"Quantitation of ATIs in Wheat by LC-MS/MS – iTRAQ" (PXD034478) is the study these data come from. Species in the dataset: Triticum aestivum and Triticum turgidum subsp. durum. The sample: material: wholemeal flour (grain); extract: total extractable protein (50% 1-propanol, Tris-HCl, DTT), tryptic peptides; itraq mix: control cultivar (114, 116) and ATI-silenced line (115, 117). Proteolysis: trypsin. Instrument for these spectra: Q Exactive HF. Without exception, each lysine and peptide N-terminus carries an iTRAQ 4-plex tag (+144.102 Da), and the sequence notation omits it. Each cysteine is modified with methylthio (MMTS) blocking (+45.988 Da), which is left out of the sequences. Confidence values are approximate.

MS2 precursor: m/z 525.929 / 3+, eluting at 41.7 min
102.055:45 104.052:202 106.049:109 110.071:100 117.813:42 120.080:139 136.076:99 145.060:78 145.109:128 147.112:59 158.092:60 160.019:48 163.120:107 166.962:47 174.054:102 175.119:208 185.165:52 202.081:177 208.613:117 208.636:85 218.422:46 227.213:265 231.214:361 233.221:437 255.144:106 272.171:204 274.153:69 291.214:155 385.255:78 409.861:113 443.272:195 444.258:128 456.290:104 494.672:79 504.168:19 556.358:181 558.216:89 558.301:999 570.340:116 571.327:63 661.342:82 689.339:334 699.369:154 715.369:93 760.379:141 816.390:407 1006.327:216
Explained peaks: immonium E 102.06; intact tag 145.11; y1-NH3 158.09; y1 175.12; y2-NH3 255.14; y2 272.17; b1 274.15; y3 385.26; b3 444.26; y4 456.29; b4 558.30; y5 570.34; y6 699.37
Match: EGLNVACENALPR, very strong
Mods: only the fixed ones; Elemental formula: C62[13C]3H110N19[15N]O21S2; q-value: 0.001; Stretches of unproven order: G2-L3, V5-C7